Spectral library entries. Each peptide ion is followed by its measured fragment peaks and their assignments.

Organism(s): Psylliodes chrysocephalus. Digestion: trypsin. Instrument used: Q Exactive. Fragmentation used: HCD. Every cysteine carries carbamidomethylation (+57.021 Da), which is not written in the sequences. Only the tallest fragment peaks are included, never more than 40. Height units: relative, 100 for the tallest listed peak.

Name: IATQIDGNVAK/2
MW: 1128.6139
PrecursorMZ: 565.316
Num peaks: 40
84.081 26 imm. K-NH3
86.097 100 imm. L/I
110.072 19
120.081 52
129.102 61 y1-H2O
130.087 21 y1-NH3
136.075 16
143.117 32
147.113 33 y1
157.134 45 a2
161.092 9
175.119 23
185.128 61 b2
212.104 16 TQ-H2O internal
215.139 10
218.149 23 y2
219.149 57
230.113 44 TQ internal
242.150 9 QI internal
267.115 9
324.145 20
413.723 20 y8-H2O(2+)
414.231 17 b4
417.699 19
434.213 17
464.741 9 y9-NH3(2+)
488.281 18 y5
499.766 17 y10-H2O(2+)
520.257 9
555.761 17
556.250 20
603.310 50 y6
716.393 72 y7
805.407 16
827.425 15 y8-NH3
844.445 16 y8
883.492 25
888.438 10
945.505 34 y9
946.497 16
Chance of being right: 99%

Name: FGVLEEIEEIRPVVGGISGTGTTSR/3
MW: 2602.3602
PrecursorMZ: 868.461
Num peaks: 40
204.087 7
205.097 28 b2
215.139 11 LE-CO internal
225.123 7 LE-H2O internal
243.133 14 LE internal
259.144 10
278.113 9
304.165 54 b3
340.150 19
358.161 19
372.176 9 LEE internal
389.257 9 a4
417.250 9 b4
528.281 7 b5-H2O
546.291 7 b5
608.325 15
675.334 9 b6
679.332 7 y7
690.359 11
722.899 25 y15(2+)
766.369 16 y8
779.441 25 y16(2+)
789.429 7
843.961 25 y17(2+)
899.461 9 b8-H2O
908.482 69 y18(2+)
918.474 13 y10-H2O
965.026 54 y19(2+)
987.509 6
993.493 13 y11
1020.539 10 y20-H2O(2+)
1029.545 78 y20(2+)
1085.058 12 y21-H2O(2+)
1094.068 100 y21(2+)
1118.589 9
1150.615 68 y22(2+)
1215.639 57
1228.648 9 y24(2+)
1288.680 12 y14
1311.687 7
Chance of being right: 99%

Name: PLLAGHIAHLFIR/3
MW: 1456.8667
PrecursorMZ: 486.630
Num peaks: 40
110.072 37 imm. H
120.081 51 imm. F
129.102 27
130.086 20
136.076 100
141.066 18
147.113 40
158.092 51 y1-NH3
159.092 29
175.119 41 y1
183.149 61 a2
186.088 28
196.144 17
197.128 18
199.181 27
201.123 38
211.144 33 b2
214.155 20
224.139 19
227.176 16
229.119 23
242.150 28 LAG internal
294.180 23
368.121 17
383.240 27
469.259 18 AHLF internal
477.295 54
482.311 23
532.311 18 y9(2+)
567.826 22 y10(2+)
617.362 52
624.373 35 y11(2+)
667.418 17
680.915 22 y12(2+)
685.420 18 y5
695.421 20
730.448 42
756.453 33 y6
766.456 36
869.538 17 y7
Chance of being right: 99%

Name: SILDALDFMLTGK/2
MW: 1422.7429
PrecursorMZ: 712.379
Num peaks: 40
120.081 6 imm. F
129.102 3 y1-H2O
136.075 5
147.112 4 y1
172.072 6
173.128 100 a2
199.181 4
201.123 61 b2
204.134 9 y2
229.118 15 LD internal
263.139 15
285.156 4
300.155 13 LDA internal
305.118 3
305.181 18 y3
314.207 5 b3
369.176 6
387.187 3
394.143 3 DFM internal
411.222 3 b4-H2O
418.266 12 y4
429.235 5 b4
482.264 5 b5-H2O
500.271 4 b5
507.228 3 LDFM internal
549.308 7 y5
562.252 3
693.286 4
696.376 12 y6
727.342 4
784.390 3
798.377 4
806.374 3
811.402 23 y7
879.419 3
924.487 16 y8
925.468 11
995.522 18 y9
1110.550 25 y10
1223.632 23 y11
Chance of being right: 99%

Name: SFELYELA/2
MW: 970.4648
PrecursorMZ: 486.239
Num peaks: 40
70.066 6
72.081 6
74.061 1
83.685 3
83.691 1
84.045 4 imm. E-H2O
84.081 3
86.097 100 imm. L/I
90.055 28 y1
102.055 12 imm. E
104.053 3
120.081 14 imm. F
129.103 3
130.050 2
136.076 15 imm. Y
147.113 4
157.133 3
175.120 4
197.128 4
203.139 15 y2
207.113 23 a2
215.139 5 EL-CO internal
225.123 3 EL-H2O internal
233.128 1
235.108 14 b2
243.134 8 EL internal
249.160 3 LY-CO internal
277.118 3 FE internal
277.154 4 LY internal
293.113 10 YE internal
305.110 5
346.138 3 b3-H2O
364.149 18 b3
390.201 2 FEL internal
406.198 7 ELY internal
459.225 3 b4-H2O
477.234 10 b4
595.277 3
622.282 3 b5-H2O
640.299 3 b5
Chance of being right: 99%